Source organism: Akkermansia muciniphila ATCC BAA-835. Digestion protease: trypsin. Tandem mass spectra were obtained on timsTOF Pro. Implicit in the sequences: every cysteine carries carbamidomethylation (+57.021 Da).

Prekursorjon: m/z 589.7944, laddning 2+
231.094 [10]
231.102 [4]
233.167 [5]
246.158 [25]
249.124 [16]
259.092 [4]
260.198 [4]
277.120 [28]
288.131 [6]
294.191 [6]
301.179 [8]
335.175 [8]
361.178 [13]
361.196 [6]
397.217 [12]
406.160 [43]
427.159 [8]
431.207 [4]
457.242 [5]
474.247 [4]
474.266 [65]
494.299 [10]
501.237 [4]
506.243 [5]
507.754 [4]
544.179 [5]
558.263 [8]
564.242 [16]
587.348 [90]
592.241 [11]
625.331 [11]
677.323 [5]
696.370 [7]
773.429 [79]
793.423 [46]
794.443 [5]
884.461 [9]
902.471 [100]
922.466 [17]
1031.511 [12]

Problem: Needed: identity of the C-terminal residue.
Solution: Residue: arginine (R).

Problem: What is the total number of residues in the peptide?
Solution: The peptide is 9 residues long.

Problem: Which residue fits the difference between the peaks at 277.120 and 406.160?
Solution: A gap of 129.040 fits glutamate (E), residue mass 129.043.

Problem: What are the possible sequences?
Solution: FEEWLLDAR
P(correct): 0.99

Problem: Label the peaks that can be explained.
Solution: 902.471 [y_7], 587.348 [y_5], 773.429 [y_6], 474.266 [y_4], 406.160 [b_3], 277.120 [b_2], 246.158 [y_2], 249.124 [a_2], 564.242 [a_4], 361.178 [y_3], 1031.511 [y_8], 592.241 [b_4], 884.461 [y_7-H2O], 457.242 [y_4-NH3], 507.754 [y_8-NH3++], 259.092 [internal EE]